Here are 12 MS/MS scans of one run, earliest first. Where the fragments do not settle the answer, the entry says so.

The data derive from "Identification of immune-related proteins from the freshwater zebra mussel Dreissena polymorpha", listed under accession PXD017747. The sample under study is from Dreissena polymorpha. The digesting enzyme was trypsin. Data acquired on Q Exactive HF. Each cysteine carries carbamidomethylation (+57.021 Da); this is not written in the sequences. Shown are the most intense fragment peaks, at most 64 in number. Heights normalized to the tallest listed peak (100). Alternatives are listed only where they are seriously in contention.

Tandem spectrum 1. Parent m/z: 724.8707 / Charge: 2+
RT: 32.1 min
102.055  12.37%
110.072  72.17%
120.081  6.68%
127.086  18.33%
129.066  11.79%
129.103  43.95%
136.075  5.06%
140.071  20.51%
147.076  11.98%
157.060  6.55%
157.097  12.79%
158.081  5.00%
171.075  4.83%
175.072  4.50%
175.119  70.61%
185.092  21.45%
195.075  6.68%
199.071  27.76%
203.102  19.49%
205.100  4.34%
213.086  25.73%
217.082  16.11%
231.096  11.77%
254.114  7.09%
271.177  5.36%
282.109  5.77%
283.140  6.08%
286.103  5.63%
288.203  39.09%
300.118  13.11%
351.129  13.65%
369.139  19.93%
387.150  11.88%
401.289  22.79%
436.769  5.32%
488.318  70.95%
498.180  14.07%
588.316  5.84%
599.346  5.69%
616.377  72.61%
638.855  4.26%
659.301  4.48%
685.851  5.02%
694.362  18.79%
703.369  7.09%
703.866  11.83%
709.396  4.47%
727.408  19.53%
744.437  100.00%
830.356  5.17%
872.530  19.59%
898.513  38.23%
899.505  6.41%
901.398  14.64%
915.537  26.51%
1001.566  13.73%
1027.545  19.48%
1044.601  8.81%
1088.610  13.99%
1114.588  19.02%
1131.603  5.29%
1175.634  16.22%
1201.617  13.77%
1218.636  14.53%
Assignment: unidentified

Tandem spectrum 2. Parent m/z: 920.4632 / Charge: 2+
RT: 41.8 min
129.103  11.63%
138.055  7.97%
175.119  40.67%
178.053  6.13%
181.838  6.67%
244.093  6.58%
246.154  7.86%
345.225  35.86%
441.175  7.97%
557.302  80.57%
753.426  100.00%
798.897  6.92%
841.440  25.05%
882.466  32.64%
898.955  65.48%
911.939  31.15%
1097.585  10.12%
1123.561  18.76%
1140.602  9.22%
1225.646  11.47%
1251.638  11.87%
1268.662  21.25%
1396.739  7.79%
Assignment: LSGGEGAGASK[Carbamyl]EPVPDAVR (confidence 0.35)
Peak labels:
m/z 175.119: y1
m/z 345.225: y3
m/z 557.302: y5
m/z 753.426: y7
m/z 882.466: y8
m/z 1140.602: y10
m/z 1268.662: y12
m/z 1251.638: y12-NH3
m/z 244.093: internal GGE

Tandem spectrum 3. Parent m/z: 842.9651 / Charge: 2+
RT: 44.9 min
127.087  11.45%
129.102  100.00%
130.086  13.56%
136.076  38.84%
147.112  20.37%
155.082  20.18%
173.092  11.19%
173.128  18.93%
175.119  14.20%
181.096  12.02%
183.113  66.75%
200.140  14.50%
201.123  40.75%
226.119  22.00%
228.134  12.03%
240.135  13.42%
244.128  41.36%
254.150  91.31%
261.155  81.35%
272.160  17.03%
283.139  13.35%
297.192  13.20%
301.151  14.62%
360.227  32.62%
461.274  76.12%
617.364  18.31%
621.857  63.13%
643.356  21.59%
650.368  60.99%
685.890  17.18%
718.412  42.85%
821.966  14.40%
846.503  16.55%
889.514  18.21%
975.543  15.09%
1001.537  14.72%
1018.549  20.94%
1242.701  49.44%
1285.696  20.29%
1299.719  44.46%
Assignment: unidentified

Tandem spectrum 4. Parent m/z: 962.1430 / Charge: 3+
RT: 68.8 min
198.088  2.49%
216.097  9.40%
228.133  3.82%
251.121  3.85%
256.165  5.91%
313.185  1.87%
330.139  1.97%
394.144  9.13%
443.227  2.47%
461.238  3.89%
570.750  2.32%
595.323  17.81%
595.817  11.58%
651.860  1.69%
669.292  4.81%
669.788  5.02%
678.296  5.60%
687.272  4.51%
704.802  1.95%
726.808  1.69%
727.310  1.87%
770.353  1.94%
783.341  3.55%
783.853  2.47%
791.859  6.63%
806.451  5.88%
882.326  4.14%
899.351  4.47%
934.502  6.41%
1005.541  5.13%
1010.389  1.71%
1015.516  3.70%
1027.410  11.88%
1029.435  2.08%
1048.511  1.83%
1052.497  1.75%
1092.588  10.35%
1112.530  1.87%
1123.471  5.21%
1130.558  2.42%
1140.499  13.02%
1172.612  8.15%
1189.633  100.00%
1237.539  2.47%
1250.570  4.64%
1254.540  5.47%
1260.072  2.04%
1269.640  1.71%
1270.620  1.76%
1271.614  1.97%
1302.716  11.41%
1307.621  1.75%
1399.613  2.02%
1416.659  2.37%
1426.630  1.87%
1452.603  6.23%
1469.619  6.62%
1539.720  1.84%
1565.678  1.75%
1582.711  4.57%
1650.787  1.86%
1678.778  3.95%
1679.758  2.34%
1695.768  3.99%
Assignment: [Carbamyl]-AADDDRPDQINTNLLPSAQFNKLER (confidence 0.70)
Peak labels:
m/z 806.451: y6
m/z 934.502: y7
m/z 1005.541: y8
m/z 1092.588: y9
m/z 1189.633: y10
m/z 595.323: y10^2
m/z 1302.716: y11
m/z 651.860: y11^2
m/z 687.272: b6
m/z 899.351: b8
m/z 1027.410: b9
m/z 1140.499: b10
m/z 570.750: b10^2
m/z 1254.540: b11
m/z 678.296: b12^2
m/z 1469.619: b13
m/z 1582.711: b14
m/z 791.859: b14^2
m/z 1695.768: b15
m/z 1172.612: y10-NH3
m/z 882.326: b8-NH3
m/z 1010.389: b9-NH3
m/z 1123.471: b10-NH3
m/z 669.292: b12-H2O^2
m/z 669.788: b12-NH3^2
m/z 1452.603: b13-NH3
m/z 726.808: b13-NH3^2
m/z 1565.678: b14-NH3
m/z 783.341: b14-NH3^2
m/z 1678.778: b15-NH3
m/z 198.088: internal NT-H2O
m/z 216.097: internal NT
m/z 228.133: internal IN
m/z 330.139: internal NTN
m/z 443.227: internal INTN
m/z 727.310: b13-NH3^2 iso1

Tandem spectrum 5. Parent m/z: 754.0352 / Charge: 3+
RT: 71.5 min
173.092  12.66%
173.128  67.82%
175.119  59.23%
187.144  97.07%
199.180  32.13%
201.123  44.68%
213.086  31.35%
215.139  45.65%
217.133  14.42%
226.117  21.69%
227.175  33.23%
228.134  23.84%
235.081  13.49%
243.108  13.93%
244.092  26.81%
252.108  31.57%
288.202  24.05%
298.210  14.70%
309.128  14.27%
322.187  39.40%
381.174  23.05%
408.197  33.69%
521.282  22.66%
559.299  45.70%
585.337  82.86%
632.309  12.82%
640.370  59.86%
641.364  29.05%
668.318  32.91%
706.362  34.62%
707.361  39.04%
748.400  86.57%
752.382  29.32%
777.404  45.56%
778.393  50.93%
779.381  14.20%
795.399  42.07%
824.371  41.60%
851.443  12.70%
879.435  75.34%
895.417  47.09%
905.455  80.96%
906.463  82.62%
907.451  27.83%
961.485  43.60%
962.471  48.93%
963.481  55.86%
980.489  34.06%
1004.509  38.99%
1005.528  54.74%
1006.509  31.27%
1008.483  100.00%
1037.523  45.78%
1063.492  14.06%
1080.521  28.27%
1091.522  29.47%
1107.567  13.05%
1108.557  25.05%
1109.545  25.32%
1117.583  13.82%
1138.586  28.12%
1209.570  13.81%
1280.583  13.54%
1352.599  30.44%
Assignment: SRLIDYMETAGDIDQSKFK[Carbamyl] (confidence 0.25); or SRLIDYMETAGDIDQSK[Carbamyl]FK (confidence 0.15)
Peak labels, taking the likeliest candidate:
m/z 795.399: y6
m/z 1080.521: y9
m/z 585.337: b5
m/z 748.400: b6
m/z 879.435: b7
m/z 1008.483: b8
m/z 1109.545: b9
m/z 1352.599: b12
m/z 962.471: b17^2
m/z 173.092: y1-NH3
m/z 777.404: y6-H2O
m/z 1063.492: y9-NH3
m/z 1091.522: b9-H2O
m/z 851.443: a7
m/z 980.489: a8
m/z 244.092: internal AGD

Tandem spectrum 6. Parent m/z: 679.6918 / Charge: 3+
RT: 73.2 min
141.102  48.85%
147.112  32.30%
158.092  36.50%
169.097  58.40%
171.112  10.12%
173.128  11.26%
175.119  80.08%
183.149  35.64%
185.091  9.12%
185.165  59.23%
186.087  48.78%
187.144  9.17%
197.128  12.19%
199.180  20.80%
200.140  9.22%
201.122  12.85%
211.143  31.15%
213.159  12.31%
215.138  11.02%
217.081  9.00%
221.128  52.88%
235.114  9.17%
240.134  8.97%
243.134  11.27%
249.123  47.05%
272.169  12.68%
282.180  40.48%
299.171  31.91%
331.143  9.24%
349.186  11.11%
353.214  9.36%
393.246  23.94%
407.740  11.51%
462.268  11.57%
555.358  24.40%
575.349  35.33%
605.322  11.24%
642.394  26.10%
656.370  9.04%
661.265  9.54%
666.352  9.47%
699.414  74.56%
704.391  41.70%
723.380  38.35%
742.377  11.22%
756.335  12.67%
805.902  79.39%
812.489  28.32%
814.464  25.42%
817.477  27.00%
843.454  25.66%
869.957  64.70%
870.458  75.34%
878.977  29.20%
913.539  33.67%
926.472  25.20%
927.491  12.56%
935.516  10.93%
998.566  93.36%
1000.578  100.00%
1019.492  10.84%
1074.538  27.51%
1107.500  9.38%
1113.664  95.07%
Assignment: NAIKGAGTDEGALIEILSSR and a sodium ion in place of a proton (+21.982 Da), position not fixed by the fragments (confidence 0.90)
Peak labels:
m/z 175.119: y1
m/z 349.186: y3
m/z 462.268: y4
m/z 575.349: y5
m/z 704.391: y6
m/z 817.477: y7
m/z 605.322: y11^2
m/z 805.902: y16^2
m/z 869.957: y17^2
m/z 186.087: b2
m/z 299.171: b3
m/z 1107.500: b12
m/z 913.539: y8-NH3
m/z 158.092: a2
m/z 870.458: y17^2 iso1

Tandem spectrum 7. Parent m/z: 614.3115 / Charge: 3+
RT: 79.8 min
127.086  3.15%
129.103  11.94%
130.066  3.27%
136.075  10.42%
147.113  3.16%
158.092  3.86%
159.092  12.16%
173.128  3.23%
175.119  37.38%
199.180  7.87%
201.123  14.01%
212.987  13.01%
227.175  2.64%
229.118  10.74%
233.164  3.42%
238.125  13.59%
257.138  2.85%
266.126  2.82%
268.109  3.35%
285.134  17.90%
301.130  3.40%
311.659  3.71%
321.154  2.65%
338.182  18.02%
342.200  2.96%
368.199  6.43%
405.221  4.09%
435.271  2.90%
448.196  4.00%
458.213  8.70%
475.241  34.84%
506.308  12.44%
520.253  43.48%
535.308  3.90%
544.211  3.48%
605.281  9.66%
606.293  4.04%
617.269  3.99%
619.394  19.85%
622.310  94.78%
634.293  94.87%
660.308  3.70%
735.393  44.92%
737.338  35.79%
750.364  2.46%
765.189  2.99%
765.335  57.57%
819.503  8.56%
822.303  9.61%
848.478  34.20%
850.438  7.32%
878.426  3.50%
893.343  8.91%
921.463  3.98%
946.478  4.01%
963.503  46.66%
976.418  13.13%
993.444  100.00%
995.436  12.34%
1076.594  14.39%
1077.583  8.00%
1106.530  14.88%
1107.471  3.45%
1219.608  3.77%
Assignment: AS[Phospho]EQRLLVEIGSM[Oxidation]RR (confidence 0.40)
Peak labels:
m/z 175.119: y1
m/z 622.310: y5
m/z 311.659: y5^2
m/z 735.393: y6
m/z 368.199: y6^2
m/z 963.503: y8
m/z 1076.594: y9
m/z 765.335: b6
m/z 878.426: b7
m/z 1106.530: b9
m/z 1219.608: b10
m/z 158.092: y1-NH3
m/z 605.281: y5-NH3
m/z 946.478: y8-NH3
m/z 737.338: a6
m/z 342.200: internal LVE
m/z 448.196: internal GSM[Oxidation]R

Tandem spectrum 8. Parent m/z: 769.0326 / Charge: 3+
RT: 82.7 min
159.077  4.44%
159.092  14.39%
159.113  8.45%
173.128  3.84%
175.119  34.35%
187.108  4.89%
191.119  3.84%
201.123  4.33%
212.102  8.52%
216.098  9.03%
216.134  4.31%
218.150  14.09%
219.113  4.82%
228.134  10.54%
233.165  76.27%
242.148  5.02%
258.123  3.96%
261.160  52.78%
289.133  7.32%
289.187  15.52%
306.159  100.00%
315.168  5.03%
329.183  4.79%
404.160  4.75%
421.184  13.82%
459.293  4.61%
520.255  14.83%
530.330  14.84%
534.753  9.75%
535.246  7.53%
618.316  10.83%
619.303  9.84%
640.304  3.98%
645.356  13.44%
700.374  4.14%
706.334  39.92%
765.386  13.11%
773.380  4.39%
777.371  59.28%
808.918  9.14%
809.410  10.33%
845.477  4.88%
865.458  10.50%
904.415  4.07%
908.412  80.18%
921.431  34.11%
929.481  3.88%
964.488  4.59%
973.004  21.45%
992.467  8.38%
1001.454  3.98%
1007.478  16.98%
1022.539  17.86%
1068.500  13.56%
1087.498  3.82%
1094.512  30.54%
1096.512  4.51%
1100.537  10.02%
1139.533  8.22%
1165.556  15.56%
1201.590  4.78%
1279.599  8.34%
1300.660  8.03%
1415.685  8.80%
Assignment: INSKYDAEFAASVMAWVDMR with an M+1 precursor (confidence 0.99)
Modifications: none; Chemical formula: C102H154N26O31S2; Explained intensity: 58%
Peak labels:
m/z 175.119: y1
m/z 306.159: y2
m/z 421.184: y3
m/z 520.255: y4
m/z 706.334: y5
m/z 777.371: y6
m/z 908.412: y7
m/z 1007.478: y8
m/z 1094.512: y9
m/z 1165.556: y10
m/z 228.134: b2
m/z 315.168: b3
m/z 921.431: b8
m/z 1068.500: b9
m/z 534.753: b9^2
m/z 1139.533: b10
m/z 289.133: y2-NH3
m/z 404.160: y3-NH3
m/z 1279.599: b12-H2O
m/z 640.304: b12-H2O^2
m/z 159.077: internal AS
m/z 159.113: internal SV-CO
m/z 187.108: internal SV
m/z 191.119: internal FA-CO
m/z 216.134: internal SK
m/z 219.113: internal FA
m/z 258.123: internal AW
m/z 329.183: internal AASV
m/z 159.092: Imm-W

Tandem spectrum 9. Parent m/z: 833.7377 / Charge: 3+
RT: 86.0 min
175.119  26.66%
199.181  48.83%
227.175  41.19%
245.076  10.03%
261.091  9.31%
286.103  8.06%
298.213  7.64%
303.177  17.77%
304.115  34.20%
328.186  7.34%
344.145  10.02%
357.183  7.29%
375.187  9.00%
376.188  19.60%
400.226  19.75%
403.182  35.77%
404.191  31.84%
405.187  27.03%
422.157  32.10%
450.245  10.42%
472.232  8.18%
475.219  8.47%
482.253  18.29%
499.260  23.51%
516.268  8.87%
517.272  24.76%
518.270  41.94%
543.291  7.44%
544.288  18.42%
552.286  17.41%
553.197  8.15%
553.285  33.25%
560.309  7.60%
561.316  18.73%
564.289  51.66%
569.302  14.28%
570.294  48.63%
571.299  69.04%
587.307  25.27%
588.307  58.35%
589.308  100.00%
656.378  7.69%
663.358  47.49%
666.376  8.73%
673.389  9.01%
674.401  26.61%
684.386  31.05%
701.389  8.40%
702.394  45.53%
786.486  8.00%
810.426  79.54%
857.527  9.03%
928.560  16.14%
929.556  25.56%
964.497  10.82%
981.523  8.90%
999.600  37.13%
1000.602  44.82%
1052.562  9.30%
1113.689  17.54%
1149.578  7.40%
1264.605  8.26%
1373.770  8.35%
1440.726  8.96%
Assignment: LLMESVDEVAMDANK[Carbamyl]FVNFQR (confidence 0.40)
Peak labels:
m/z 175.119: y1
m/z 303.177: y2
m/z 450.245: y3
m/z 564.289: y4
m/z 663.358: y5
m/z 810.426: y6
m/z 981.523: y7
m/z 227.175: b2
m/z 964.497: y7-NH3
m/z 1149.578: y9-NH3
m/z 1264.605: y10-NH3
m/z 199.181: a2
m/z 344.145: internal VDE

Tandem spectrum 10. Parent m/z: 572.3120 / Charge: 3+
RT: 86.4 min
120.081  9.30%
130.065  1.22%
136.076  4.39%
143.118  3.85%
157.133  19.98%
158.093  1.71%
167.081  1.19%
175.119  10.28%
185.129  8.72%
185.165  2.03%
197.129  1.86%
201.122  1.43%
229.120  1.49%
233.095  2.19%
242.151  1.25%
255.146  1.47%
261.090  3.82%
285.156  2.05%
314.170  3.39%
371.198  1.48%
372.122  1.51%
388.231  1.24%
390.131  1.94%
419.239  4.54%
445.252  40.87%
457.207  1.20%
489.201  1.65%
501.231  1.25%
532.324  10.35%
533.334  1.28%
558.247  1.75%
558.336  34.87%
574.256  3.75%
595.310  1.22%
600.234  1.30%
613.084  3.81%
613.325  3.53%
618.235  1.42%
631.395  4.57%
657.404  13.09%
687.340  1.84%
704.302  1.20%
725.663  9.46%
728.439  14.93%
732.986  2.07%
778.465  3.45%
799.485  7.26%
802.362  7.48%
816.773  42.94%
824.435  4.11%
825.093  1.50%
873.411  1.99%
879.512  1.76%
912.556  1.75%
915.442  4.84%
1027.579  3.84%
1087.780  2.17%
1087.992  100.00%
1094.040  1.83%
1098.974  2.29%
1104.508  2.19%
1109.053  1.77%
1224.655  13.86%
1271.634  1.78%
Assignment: AIEMELDLAAVLGNVR with an M+1 precursor (confidence 0.99)
Modifications: none; Chemical formula: C74H128N20O24S; Explained intensity: 42%
Peak labels:
m/z 175.119: y1
m/z 388.231: y3
m/z 445.252: y4
m/z 558.336: y5
m/z 657.404: y6
m/z 728.439: y7
m/z 799.485: y8
m/z 912.556: y9
m/z 1027.579: y10
m/z 185.129: b2
m/z 314.170: b3
m/z 574.256: b5
m/z 687.340: b6
m/z 802.362: b7
m/z 915.442: b8
m/z 158.093: y1-NH3
m/z 371.198: y3-NH3
m/z 157.133: a2
m/z 242.151: internal AAV
m/z 285.156: internal LGN
m/z 372.122: internal EME-H2O
m/z 390.131: internal EME
m/z 489.201: internal MELD

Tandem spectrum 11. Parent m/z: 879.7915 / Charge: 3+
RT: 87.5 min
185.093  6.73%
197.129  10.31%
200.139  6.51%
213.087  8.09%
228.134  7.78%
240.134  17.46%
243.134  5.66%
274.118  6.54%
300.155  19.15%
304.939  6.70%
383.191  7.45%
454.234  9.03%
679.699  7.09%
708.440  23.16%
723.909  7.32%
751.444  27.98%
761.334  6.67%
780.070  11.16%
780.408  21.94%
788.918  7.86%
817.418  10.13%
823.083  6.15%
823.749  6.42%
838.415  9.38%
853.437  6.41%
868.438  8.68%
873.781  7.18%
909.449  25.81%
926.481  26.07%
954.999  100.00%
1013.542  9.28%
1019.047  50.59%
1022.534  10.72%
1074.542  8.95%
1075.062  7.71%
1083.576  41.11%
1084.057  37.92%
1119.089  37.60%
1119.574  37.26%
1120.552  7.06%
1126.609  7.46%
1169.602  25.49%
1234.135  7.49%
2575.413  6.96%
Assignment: GLETAEKGFEEW[Trp->Kynurenin]LLSELQRLER (confidence 0.40)
Peak labels:
m/z 723.909: y11^2
m/z 926.481: y14^2
m/z 954.999: y15^2
m/z 1019.047: y16^2
m/z 1083.576: y17^2
m/z 1119.089: y18^2
m/z 1169.602: y19^2
m/z 1234.135: y20^2
m/z 300.155: b3
m/z 1013.542: y8-NH3
m/z 1126.609: y9-NH3
m/z 1075.062: y17-NH3^2
m/z 383.191: b4-H2O
m/z 454.234: b5-H2O
m/z 873.781: parent-H2O^3
m/z 243.134: internal LE

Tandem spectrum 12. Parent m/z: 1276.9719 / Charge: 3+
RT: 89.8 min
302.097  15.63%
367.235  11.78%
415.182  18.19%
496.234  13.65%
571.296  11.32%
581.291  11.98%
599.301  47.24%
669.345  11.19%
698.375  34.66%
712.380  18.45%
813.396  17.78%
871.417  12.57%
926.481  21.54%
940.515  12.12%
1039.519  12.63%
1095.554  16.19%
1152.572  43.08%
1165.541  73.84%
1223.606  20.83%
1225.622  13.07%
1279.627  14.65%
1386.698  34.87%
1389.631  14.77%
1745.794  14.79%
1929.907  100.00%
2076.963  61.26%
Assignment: AILDEGILDPDTTVLAIFPSPMMYAGPTEVQWHAK with an M+2 precursor (confidence 0.90)
Modifications: none; Chemical formula: C175H268N40O52S2; Explained intensity: 63%
Peak labels:
m/z 669.345: y5
m/z 1095.554: y9
m/z 1223.606: y11
m/z 1386.698: y12
m/z 1745.794: y15
m/z 1929.907: y17
m/z 2076.963: y18
m/z 599.301: b6
m/z 712.380: b7
m/z 940.515: b9
m/z 1152.572: b11
m/z 581.291: b6-H2O
m/z 302.097: internal DEG
m/z 415.182: internal LDEG